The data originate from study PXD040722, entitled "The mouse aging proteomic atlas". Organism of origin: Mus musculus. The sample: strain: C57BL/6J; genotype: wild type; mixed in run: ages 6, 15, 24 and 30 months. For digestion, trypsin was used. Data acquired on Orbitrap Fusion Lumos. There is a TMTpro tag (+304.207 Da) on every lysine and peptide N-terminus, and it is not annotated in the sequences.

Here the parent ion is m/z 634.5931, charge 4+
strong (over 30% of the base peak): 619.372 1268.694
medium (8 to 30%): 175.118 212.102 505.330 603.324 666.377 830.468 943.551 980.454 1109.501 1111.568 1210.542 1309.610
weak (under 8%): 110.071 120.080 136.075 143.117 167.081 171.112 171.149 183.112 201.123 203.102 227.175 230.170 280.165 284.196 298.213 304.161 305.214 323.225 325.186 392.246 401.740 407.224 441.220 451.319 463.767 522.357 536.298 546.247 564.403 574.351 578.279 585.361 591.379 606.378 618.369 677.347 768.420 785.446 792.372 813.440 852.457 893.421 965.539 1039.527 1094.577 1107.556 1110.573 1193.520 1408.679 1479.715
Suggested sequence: SLNPNLLAVVTESTDVHHER (confidence 99%)
Mods: only the fixed ones | Monoisotopic mass: 2534.3414 Da | Error: +0.8 ppm | Share of listed intensity explained: 54% | Backbone bonds with an ion: 18 of 19 | Protein match: ER membrane protein complex subunit 1 (Emc1, Q8C7X2) | Organism: Mus musculus | Precursor neutral mass: 2534.343 Da | Residues the ladder does not order: P4-N5
Marked peaks: 110.071 -> Imm-H, 143.117 -> int. AV-28, 171.112 -> int. AV, 175.118 -> y1, 183.112 -> int. VT-18, 201.123 -> int. VT, 212.102 -> int. NP, 227.175 -> int. LL, 284.196 -> int. LAV, 298.213 -> int. LLA, 304.161 -> y2, 305.214 -> cleaved tag, 325.186 -> int. LNP, 392.246 -> b1, 441.220 -> y3, 505.330 -> b2, 546.247 -> y9-18^2, 578.279 -> y4, 591.379 -> a3, 619.372 -> b3, 677.347 -> y5, 792.372 -> y6, 813.440 -> b5-17, 830.468 -> b5, 893.421 -> y7, 943.551 -> b6, 980.454 -> y8, 1109.501 -> y9, 1193.520 -> y10-17, 1210.542 -> y10, 1309.610 -> y11, 1408.679 -> y12, 1479.715 -> y13